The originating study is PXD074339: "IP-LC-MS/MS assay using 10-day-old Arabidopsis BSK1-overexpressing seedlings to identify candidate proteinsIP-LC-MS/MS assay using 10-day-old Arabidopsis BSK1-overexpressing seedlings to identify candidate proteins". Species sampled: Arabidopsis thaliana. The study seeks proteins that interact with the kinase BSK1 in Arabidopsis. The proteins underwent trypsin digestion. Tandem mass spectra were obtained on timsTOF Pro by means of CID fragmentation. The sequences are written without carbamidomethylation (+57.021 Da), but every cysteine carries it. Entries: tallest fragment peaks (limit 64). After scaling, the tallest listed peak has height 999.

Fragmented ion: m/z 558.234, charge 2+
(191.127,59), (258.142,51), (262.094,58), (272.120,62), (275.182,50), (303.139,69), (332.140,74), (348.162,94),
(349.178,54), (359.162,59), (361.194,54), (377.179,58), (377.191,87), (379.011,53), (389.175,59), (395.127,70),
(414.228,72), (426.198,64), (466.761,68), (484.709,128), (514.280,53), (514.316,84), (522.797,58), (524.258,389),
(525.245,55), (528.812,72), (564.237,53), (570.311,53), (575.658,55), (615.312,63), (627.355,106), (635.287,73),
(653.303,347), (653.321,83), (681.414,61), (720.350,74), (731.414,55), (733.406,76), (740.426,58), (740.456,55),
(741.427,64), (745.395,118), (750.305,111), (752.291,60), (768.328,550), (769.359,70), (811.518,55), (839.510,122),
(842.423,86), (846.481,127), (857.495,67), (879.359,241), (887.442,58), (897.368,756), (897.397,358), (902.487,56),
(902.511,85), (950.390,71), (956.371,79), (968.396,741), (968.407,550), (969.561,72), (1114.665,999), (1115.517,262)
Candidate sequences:
- FAEDEFSDR | confident
Modifications: none; Formula: C48H66N12O19; Cleavages seen: 6 of 8; Residues whose order the peaks leave open: S7-R9
Annotated peaks: [(348.16, "b_3"), (377.18, "y_3"), (484.71, "y_8++"), (524.26, "y_4"), (635.29, "y_5-H2O"), (653.30, "y_5"), (750.31, "y_6-H2O"), (768.33, "y_6"), (879.36, "y_7-H2O"), (897.37, "y_7"), (950.39, "y_8-H2O"), (968.40, "y_8")]